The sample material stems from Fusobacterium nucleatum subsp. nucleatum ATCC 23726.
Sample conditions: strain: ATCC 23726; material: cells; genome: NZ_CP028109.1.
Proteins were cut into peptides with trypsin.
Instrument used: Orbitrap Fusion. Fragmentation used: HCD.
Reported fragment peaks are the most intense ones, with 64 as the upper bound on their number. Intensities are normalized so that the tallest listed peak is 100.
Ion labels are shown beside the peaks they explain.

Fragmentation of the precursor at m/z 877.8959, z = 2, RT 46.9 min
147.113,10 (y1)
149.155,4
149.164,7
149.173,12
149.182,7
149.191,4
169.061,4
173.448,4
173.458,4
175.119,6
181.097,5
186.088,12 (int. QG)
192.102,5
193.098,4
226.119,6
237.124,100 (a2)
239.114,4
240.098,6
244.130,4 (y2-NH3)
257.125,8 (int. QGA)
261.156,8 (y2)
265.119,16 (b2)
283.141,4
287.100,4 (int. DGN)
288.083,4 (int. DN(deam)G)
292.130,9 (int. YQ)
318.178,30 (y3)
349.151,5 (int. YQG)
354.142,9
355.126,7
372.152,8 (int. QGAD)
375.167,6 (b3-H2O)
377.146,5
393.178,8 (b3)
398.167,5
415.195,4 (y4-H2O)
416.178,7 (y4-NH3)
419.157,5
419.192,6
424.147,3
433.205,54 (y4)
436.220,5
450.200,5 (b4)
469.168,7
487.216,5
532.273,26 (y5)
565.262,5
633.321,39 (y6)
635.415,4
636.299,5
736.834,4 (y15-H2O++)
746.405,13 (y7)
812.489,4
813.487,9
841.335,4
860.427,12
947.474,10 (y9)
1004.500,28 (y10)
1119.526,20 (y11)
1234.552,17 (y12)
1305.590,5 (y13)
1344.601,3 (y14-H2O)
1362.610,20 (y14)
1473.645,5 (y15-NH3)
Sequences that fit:
#1 TYQGADN(deam)GSNLTVDGNK [99%]
Molecular formula: C71H111N21O31 | Theoretical neutral mass: 1753.7755 Da | Precursor mass error: +1.0 ppm | Explained intensity: 72% | Bonds covered: 14 of 16 | Organism: Fusobacterium nucleatum | Stretches of unproven order: T1-Y2, S9-N10